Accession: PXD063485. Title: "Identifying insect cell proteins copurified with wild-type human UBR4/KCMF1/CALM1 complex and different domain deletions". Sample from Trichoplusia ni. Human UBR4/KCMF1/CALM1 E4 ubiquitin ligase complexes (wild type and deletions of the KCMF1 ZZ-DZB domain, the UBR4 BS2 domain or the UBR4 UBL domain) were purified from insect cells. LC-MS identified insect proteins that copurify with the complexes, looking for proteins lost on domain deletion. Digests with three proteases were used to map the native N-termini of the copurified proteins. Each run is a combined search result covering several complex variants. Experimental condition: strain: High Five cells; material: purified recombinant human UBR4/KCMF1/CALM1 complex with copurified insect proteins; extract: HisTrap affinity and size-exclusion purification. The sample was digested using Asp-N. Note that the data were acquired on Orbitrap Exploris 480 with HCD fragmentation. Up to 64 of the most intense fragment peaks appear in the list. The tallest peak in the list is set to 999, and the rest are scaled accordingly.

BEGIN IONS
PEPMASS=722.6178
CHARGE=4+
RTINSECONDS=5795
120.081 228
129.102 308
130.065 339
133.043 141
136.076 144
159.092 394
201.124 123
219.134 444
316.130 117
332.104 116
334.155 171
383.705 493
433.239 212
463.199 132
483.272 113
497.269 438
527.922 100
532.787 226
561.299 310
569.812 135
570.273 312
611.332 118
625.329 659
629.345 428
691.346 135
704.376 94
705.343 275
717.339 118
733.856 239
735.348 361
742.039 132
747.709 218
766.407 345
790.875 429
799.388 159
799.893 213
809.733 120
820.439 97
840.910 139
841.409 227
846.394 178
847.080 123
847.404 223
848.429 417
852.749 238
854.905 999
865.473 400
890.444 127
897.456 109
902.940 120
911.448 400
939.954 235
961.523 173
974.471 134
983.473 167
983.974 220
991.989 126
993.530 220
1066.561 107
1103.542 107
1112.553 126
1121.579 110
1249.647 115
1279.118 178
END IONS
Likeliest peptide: MREIVHVQAGQC[Carbamidomethyl]GNQIGSKFWEIIS
ID confidence: 0.99
Other possibilities: none
Matched intensity: 71% | Residues whose order the peaks leave open: M1-V5, K19-F20, I24-S25
Peak identities:
- 120.08: imm F
- 133.04: imm C(cam)
- 159.09: imm W
- 201.12: y2-H2O
- 219.13: y2
- 316.13: WE internal
- 332.10: C[Carbamidomethyl]GN internal
- 334.16: FW internal
- 383.71: b6^2
- 433.24: b7^2
- 463.20: FWE internal
- 497.27: b8^2
- 532.79: b9^2
- 561.30: b10^2
- 570.27: b15^3
- 611.33: b5-H2O
- 625.33: b11^2
- 629.35: b5
- 705.34: b12^2
- 733.86: b13^2
- 747.71: b20^3
- 766.41: b6
- 790.88: b14^2
- 809.73: b21^3
- 846.39: b15-NH3^2
- 852.75: b22^3
- 854.91: b15^2
- 865.47: b7
- 890.44: b23^3
- 902.94: b16-NH3^2
- 911.45: b16^2
- 939.95: b17^2
- 974.47: b18-H2O^2
- 983.47: b18^2
- 983.97: b18^2+i
- 993.53: b8
- 1066.56: y9
- 1112.55: b20-NH3^2
- 1249.65: b11